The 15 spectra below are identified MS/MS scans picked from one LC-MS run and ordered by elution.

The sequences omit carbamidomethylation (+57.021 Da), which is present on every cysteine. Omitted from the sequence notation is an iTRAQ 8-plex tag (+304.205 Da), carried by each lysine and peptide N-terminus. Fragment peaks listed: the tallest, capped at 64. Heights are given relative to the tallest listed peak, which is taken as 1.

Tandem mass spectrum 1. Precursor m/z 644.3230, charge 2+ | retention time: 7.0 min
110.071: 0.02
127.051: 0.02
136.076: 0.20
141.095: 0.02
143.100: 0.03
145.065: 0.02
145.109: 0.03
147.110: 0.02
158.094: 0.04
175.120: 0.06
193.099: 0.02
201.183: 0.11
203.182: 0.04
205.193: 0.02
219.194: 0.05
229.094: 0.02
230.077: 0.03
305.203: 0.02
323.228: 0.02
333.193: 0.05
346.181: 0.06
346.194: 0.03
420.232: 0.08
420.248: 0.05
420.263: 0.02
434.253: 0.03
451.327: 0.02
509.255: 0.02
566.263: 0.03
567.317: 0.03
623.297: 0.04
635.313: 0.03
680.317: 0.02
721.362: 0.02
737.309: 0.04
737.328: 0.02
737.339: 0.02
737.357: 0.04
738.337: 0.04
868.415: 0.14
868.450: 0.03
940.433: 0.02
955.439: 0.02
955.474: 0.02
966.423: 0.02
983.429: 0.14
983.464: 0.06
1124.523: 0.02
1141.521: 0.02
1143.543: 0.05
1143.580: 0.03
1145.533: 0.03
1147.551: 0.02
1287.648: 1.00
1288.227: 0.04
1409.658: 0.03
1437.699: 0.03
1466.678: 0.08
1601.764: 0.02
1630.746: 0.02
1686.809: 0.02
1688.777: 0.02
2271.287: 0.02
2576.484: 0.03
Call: DFSTAESAR (90%)
Identified fragments:
y1-NH3 158.094
y1 175.120
y3 333.193
b1 420.232
b2 567.317
precursor-H2O 2+ 635.313
y7 721.362
y8 868.415
b6 955.474

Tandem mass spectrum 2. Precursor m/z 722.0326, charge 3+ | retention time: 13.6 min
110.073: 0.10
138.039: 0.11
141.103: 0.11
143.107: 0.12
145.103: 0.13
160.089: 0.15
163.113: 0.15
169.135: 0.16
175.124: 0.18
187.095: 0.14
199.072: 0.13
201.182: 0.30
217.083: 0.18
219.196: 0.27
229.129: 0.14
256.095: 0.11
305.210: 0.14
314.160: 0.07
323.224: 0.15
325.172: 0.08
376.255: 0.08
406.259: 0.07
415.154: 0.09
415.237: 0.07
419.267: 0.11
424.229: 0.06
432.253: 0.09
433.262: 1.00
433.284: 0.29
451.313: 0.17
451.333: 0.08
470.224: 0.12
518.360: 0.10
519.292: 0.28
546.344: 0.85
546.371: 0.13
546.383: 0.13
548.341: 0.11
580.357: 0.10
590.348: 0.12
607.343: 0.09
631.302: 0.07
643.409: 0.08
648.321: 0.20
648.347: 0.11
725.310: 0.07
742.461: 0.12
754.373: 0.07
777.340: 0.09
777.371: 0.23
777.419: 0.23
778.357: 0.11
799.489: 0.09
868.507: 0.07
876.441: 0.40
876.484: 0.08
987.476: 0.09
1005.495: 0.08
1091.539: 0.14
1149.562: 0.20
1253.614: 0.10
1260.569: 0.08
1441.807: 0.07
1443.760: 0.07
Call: QIPVGSEGSEVEESSVAR (90%)
Identified fragments:
y2-NH3 229.129
tag ion 305.210
y4-NH3 415.237
y4 432.253
int(PVGSE) 470.224
a2 518.360
y5 519.292
y6-NH3 631.302
b3 643.409
y6 648.321
y7 777.371
b5 799.489
b6-H2O 868.507
y8 876.441
y9-H2O 987.476
y9 1005.495
y12-H2O 1260.569

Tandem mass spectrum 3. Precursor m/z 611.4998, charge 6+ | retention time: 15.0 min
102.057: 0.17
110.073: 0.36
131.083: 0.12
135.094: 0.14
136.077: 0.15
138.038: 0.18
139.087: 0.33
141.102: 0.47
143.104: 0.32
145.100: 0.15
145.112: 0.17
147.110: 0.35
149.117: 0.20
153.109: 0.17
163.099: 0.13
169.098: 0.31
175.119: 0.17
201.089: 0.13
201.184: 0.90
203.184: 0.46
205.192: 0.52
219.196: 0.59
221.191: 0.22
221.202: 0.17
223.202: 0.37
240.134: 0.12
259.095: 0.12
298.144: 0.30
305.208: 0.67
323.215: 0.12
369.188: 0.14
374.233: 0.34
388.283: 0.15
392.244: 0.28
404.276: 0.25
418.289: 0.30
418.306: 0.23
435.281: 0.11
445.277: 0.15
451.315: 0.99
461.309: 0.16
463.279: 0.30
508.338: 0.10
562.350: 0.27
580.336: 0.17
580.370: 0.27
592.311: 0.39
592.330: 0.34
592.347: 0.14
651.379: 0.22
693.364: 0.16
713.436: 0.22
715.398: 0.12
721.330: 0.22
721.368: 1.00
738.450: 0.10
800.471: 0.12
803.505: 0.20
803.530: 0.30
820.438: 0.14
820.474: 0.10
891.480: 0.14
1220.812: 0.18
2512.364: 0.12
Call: SAEEVAKEEEKPAEAAAATTSAEK (90%)
Identified fragments:
immonium E 102.057
b1 392.244
a2 435.281
b2-H2O 445.277
y1 451.315
b2 463.279
y2-H2O 562.350
y2 580.370
b3 592.330
b4 721.368
b5 820.438
b6 891.480

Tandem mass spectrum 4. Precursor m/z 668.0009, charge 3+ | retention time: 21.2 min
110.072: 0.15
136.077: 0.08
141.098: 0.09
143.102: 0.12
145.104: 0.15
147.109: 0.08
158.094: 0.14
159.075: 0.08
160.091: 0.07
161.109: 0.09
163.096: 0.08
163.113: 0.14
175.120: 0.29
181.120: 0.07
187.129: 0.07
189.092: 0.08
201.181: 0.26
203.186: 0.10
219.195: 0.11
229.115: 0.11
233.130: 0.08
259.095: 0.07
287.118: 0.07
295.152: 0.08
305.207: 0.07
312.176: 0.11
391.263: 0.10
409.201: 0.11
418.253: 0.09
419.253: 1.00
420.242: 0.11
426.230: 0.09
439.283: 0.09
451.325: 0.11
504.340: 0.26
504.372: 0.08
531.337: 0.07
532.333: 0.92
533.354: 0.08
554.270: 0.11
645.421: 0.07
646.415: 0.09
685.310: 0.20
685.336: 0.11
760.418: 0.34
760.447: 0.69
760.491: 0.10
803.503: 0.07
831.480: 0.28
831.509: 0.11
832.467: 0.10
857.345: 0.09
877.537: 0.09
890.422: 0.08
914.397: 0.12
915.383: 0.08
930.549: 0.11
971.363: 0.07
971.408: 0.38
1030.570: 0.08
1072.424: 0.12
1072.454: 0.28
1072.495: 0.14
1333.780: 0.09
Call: NIIDAVTGGGDMQNHR (99%)
Identified fragments:
immonium H 110.072
y1-NH3 158.094
int(TG) 159.075
y1 175.120
int(ID) 229.115
y2-NH3 295.152
y2 312.176
a1 391.263
b1 419.253
a2 504.340
b2 532.333
y4 554.270
b3 645.421
y5 685.310
b4 760.447
b5 831.480
y8 914.397
b6 930.549
y9 971.408
y10 1072.454

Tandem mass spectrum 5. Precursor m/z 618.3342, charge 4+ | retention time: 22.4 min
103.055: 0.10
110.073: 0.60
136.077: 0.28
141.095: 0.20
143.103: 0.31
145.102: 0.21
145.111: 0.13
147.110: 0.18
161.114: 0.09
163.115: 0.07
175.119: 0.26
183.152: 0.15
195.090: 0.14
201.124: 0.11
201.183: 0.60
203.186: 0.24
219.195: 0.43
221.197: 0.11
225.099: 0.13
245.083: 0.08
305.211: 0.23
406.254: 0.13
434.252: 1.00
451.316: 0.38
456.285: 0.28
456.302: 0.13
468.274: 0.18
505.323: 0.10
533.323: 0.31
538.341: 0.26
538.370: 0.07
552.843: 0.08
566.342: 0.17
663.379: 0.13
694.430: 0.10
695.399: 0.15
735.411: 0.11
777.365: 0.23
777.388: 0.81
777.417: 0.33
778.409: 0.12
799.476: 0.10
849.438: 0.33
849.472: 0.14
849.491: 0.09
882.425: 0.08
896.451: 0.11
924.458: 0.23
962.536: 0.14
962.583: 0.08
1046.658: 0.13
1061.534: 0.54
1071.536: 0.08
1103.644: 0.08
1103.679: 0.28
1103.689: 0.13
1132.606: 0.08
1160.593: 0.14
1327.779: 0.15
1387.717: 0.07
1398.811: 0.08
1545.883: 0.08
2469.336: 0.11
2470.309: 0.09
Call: EVEDFFASHGGTKPIAR with an M+1 precursor (90%)
Identified fragments:
immonium H 110.073
y1 175.119
tag ion 305.211
a1 406.254
b1 434.252
y4 456.285
a2 505.323
b2 533.323
b4 777.388
b5 924.458
y7 1046.658
b6 1071.536
y8 1103.679
y10 1327.779
y11 1398.811
y12 1545.883
precursor 2469.336

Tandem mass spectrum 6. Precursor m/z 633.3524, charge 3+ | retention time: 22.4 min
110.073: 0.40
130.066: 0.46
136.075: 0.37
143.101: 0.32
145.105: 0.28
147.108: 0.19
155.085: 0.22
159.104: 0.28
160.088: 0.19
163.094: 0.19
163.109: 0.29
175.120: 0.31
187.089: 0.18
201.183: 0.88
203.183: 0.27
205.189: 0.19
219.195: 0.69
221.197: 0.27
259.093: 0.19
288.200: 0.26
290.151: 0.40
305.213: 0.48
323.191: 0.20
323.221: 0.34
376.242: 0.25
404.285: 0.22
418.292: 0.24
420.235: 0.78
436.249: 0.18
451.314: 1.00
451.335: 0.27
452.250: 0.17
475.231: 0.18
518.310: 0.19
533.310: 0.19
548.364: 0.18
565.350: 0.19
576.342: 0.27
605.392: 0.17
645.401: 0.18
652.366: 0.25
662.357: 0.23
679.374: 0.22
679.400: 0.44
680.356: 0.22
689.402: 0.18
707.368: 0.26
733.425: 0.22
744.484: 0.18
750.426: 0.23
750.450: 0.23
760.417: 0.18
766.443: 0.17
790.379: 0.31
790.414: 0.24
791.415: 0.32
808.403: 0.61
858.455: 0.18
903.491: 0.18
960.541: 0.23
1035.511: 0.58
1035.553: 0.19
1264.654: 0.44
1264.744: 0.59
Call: DTWTINLANNK (99%)
Identified fragments:
tag ion 305.213
b1 420.235
y1 451.314
y2 565.350
a3 679.374
y3 679.400
y9 2+ 689.402
b3 707.368
y4-NH3 733.425
y4 750.450
b4-H2O 790.414
b4 808.403
b5-H2O 903.491
y6-NH3 960.541
b6 1035.553

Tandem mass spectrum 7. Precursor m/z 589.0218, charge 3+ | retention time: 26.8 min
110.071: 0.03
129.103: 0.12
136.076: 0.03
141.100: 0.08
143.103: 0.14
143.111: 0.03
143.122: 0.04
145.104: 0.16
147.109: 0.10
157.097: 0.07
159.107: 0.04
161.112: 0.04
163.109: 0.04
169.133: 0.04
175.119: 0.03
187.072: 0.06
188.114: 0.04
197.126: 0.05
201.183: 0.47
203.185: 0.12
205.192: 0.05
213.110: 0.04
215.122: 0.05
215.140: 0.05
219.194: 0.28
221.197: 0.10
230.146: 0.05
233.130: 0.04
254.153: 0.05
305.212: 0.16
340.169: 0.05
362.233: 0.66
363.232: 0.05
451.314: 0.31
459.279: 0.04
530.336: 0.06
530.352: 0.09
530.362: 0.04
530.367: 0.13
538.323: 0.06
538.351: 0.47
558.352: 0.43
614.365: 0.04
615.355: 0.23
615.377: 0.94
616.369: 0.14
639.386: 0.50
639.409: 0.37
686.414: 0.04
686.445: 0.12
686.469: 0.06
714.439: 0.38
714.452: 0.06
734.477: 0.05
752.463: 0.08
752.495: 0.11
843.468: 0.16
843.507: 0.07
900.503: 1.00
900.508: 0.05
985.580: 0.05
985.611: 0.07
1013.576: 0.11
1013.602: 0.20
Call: GPVGVEGLLTSK (99%)
Identified fragments:
int(VG-CO) 129.103
int(VG) 157.097
int(PV-CO) 169.133
int(EG) 187.072
int(PV) 197.126
int(LT) 215.140
tag ion 305.212
b1 362.233
y1 451.314
b2 459.279
a3 530.362
y2 538.351
b3 558.352
b4 615.377
y3 639.386
a5 686.445
b5 714.439
y4-H2O 734.477
y4 752.495
b7 900.508
b8 1013.602

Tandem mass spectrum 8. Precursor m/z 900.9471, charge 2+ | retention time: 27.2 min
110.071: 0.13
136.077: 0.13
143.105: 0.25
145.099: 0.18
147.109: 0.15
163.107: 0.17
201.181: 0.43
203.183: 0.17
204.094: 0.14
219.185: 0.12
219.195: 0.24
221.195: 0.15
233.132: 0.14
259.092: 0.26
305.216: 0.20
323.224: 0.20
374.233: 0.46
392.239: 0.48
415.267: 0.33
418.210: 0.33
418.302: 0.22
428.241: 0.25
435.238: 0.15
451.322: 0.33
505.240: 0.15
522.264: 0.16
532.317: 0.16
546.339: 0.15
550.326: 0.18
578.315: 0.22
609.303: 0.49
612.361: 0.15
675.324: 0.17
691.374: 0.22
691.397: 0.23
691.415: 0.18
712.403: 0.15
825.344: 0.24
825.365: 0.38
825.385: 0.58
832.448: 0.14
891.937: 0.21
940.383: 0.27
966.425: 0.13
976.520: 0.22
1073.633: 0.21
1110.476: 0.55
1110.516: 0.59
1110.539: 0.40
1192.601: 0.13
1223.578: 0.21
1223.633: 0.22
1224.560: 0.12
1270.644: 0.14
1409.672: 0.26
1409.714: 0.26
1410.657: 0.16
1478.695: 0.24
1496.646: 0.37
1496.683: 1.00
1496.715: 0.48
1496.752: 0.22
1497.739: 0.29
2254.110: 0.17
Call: SWLGLDSESSPYR (99%)
Identified fragments:
immonium Y 136.077
b1 392.239
y3-NH3 418.210
y3 435.238
y4-NH3 505.240
y4 522.264
a2 550.326
b2 578.315
y5 609.303
b3 691.415
y7 825.365
precursor-H2O 2+ 891.937
y8 940.383
b6 976.520
y10 1110.516
b8 1192.601
y11 1223.578
y12 1409.672

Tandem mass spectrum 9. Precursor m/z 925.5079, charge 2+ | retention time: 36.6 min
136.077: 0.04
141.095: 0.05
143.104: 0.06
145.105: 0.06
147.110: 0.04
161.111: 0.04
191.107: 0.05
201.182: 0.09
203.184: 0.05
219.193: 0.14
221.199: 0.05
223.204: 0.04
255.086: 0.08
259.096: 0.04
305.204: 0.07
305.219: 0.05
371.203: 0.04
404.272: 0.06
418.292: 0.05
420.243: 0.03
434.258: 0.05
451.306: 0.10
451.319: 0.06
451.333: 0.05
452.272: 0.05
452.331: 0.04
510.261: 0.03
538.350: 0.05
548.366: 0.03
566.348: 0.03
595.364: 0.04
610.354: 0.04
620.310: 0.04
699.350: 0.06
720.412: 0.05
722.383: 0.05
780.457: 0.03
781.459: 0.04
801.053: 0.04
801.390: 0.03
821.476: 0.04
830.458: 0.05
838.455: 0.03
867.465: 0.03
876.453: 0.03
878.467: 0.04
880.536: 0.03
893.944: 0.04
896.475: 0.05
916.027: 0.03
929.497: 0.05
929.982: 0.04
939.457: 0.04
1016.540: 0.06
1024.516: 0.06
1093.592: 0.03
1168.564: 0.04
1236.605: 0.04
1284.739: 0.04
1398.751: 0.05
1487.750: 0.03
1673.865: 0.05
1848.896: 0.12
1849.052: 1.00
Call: FTGIGVYLEDK (90%)
Identified fragments:
immonium Y 136.077
y1 451.319
y2 566.348
b3 610.354
b5 780.457
b9 1284.739

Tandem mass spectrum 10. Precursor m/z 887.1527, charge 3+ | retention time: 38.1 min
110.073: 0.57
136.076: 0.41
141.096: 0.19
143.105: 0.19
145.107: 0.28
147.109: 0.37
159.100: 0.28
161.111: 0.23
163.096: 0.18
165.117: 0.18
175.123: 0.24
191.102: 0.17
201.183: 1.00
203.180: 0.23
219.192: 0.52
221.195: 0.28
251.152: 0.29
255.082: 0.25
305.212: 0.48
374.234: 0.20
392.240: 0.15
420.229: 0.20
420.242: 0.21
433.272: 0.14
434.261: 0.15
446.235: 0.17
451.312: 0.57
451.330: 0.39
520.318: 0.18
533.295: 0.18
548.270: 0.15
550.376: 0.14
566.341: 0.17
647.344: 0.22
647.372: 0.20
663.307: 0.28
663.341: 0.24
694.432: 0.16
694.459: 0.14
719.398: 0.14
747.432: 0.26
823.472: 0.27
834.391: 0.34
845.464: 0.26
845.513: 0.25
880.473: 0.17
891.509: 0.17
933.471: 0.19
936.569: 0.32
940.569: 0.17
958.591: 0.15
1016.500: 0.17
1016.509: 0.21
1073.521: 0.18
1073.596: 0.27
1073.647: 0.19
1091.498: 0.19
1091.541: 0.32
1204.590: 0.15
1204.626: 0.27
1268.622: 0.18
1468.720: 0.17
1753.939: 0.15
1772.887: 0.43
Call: DQDGNVTGLIGVLHLEGSVK (99%)
Identified fragments:
immonium H 110.073
tag ion 305.212
a1 392.240
b1 420.242
y1 451.312
y2 550.376
y4 694.432
y5 823.472
b5 834.391
b6 933.471
y6 936.569
b7-H2O 1016.500
b8-H2O 1073.521
y7 1073.647
b8 1091.541
b9 1204.626

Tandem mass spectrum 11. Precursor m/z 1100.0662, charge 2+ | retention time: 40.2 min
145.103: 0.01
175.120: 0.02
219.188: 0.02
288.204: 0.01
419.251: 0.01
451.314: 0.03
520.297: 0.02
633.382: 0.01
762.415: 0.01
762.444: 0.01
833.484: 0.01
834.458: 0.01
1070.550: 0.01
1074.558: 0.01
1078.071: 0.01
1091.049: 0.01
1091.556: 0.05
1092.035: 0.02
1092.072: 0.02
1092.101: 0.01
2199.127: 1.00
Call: NTLEAAFNAEFNEIRR (90%)
Identified fragments:
y1 175.120
b1 419.251
b2 520.297
b3 633.382
b4 762.444
y6 834.458
precursor-NH3 2+ 1091.556
precursor 2199.127

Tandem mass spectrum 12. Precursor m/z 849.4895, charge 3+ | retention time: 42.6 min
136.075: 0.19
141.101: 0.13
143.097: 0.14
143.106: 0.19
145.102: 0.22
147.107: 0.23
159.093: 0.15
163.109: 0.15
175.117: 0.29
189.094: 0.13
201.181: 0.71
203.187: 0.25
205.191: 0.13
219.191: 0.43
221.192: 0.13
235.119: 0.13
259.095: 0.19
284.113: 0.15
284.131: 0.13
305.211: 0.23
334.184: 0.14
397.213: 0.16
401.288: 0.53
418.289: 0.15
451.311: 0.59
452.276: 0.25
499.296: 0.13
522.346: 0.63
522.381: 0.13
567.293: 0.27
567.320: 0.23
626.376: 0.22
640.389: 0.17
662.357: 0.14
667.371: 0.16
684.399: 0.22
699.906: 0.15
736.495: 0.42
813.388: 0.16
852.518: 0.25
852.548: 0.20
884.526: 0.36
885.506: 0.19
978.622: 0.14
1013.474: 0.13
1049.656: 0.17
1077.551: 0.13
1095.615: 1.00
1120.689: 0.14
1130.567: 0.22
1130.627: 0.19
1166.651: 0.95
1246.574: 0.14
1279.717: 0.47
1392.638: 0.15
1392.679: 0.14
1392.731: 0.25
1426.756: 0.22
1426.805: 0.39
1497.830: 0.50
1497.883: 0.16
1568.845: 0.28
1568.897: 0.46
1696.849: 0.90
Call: KDQDAIFAAIETIAK (99%)
Identified fragments:
tag ion 305.211
y1 451.311
y2 522.346
b6 2+ 640.389
y4 736.495
b2 852.548
y6 978.622
y7 1049.656
b4 1095.615
y8 1120.689
b5 1166.651
b7 1426.805
b8 1497.830
b9 1568.897

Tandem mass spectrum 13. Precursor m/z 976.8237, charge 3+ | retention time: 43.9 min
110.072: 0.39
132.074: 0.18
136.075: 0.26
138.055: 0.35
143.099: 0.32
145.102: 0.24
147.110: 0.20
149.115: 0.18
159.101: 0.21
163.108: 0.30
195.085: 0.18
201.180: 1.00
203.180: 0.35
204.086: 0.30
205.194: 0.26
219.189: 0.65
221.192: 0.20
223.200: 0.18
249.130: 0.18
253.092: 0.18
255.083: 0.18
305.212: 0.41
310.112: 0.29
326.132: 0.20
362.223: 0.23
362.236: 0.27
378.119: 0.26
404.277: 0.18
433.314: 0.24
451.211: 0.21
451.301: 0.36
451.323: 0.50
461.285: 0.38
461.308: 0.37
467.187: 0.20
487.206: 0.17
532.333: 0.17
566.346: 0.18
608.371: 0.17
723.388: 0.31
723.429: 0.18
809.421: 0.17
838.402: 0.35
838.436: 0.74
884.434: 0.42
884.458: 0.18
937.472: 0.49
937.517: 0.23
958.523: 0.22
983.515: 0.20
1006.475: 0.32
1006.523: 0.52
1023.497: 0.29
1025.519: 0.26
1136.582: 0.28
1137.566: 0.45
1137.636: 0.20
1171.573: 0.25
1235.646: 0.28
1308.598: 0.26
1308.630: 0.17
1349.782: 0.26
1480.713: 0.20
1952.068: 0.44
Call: GVFDDVSLVLVGDHGMVGTCDK (99%)
Identified fragments:
immonium H 110.072
tag ion 305.212
b1 362.236
a2 433.314
y1 451.323
b2 461.308
y2 566.346
b3 608.371
b4 723.388
y4-H2O 809.421
y13-NH3 2+ 838.402
b5 838.436
y5 884.434
y6 983.515
b7-H2O 1006.523
y8 1171.573
y9 1308.630
b10 1349.782

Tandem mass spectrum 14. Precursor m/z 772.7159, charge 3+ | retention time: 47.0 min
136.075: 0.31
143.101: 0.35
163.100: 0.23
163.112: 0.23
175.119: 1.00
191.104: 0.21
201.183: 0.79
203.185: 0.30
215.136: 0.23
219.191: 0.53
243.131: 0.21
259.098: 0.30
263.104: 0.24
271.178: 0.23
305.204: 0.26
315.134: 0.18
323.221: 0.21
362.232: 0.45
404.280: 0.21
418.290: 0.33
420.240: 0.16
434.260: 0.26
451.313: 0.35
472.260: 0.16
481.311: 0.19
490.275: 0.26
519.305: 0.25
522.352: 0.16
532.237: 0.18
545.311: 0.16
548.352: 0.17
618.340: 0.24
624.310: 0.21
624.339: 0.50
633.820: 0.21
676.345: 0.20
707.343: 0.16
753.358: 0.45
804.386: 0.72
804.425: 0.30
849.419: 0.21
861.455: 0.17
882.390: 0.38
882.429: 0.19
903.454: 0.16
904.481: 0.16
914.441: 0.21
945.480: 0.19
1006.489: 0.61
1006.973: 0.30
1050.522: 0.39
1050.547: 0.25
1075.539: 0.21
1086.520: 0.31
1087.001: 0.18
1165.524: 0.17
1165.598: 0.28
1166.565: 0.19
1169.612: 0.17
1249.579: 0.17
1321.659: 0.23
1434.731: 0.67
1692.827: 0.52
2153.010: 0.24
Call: GFDEEIRDFVGEQMALR (99%)
Identified fragments:
y1 175.119
y2-NH3 271.178
b1 362.232
a2 481.311
y4 490.275
y5 618.340
b3 624.339
b8 2+ 633.820
b9 2+ 707.343
b4 753.358
y7 804.386
b5 882.429
y8 903.454
b15-NH3 2+ 1006.489
y9 1050.547
b8-NH3 1249.579
y11 1321.659
y12 1434.731
y14 1692.827

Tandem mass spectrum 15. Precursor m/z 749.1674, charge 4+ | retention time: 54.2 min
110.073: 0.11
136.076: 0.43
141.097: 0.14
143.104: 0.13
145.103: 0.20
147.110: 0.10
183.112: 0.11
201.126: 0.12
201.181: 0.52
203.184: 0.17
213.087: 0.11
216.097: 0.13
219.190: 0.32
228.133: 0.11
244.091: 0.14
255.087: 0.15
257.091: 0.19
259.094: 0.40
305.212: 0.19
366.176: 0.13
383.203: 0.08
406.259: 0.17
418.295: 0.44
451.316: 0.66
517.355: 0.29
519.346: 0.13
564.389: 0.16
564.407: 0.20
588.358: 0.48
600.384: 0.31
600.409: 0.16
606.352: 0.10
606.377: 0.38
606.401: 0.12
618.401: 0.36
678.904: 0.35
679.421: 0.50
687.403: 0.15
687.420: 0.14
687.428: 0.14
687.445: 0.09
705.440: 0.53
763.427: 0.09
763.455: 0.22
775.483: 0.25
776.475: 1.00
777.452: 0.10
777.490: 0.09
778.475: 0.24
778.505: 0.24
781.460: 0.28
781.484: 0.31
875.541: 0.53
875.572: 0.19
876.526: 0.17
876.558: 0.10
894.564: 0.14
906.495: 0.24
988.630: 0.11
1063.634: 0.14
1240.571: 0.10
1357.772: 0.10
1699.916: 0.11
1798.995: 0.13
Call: LVTYLETAVEVDPERPVLVDK (85%)
Identified fragments:
immonium Y 136.076
tag ion 305.212
int(PER) 383.203
b1 418.295
y1 451.316
b2 517.355
b3-H2O 600.409
b3 618.401
y9 2+ 678.904
b4-H2O 763.455
y11-NH3 2+ 777.452
y4 778.505
b4 781.484
b5-H2O 876.558
b5 894.564
y12 1699.916
y13 1798.995
Apparently also in the isolation window: TLSVAVINESGDINTIADVVDLK (4+), giving b3 606.377, y3 679.421, b4 705.440, b5 776.475, b6 875.541, b7 988.630

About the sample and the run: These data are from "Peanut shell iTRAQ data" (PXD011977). Taxon: Arachis hypogaea. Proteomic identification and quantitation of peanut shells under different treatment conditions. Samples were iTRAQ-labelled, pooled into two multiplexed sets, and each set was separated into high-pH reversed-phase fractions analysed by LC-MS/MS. Peptides were produced with trypsin as the protease. Tandem mass spectra were obtained on TripleTOF 5600.